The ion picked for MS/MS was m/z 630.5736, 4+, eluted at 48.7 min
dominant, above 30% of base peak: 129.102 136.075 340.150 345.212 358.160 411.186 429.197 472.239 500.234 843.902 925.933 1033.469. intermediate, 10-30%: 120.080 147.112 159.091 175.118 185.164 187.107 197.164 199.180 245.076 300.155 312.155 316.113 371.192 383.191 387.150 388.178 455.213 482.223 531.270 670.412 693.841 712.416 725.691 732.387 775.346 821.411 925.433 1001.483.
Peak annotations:
immonium F	120.080
y1-H2O	129.102
immonium Y	136.075
y1	147.112
immonium W	159.091
y3	345.212
b6	670.412
y15^2	693.841
b22^3	725.691
y7	732.387
y18^2	843.902
y19^2	925.433
y19^2 M+1	925.933
y21^2	1033.469
Shortlist:
  KIIVDTYGGWGAHGGGAFSGKDPTK: fairly confident
Mods: none | Calculated monoisotopic mass: 2518.2605 Da | Share of listed intensity explained: 38% | Backbone bonds with an ion: 7 of 24 | Observed mass: 2518.265 Da

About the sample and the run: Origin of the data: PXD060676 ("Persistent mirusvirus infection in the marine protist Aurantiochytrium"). Sample conditions: organism: Aurantiochytrium limacinum; strain: ATCC MYA-1381. The proteins had been digested by trypsin. Acquisition: HCD on Orbitrap Fusion Lumos.